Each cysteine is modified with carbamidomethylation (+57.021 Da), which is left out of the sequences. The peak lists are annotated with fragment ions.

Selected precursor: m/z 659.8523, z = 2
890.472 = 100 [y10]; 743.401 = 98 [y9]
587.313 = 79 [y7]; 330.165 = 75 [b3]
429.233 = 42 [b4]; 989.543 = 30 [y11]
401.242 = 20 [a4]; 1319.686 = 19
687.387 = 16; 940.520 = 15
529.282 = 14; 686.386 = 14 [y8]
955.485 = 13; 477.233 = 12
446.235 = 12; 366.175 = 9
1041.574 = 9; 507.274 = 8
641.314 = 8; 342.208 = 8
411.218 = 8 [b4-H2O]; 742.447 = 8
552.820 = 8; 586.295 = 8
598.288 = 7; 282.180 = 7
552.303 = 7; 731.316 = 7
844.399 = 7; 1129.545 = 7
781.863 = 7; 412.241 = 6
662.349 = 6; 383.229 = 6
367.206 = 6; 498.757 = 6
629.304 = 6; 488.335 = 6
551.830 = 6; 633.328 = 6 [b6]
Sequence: SELVFGVGPAGTGK 0.90
Modifications: none
Elemental formula: C59H95N15O19
Monoisotopic mass: 1317.6929 Da
Precursor mass error: -2.1 ppm
Explained intensity: 64%

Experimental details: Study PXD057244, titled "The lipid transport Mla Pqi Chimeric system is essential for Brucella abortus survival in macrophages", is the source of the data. The biological material was derived from Brucella abortus. Proteolytic enzyme: trypsin. Source instrument: timsTOF Pro.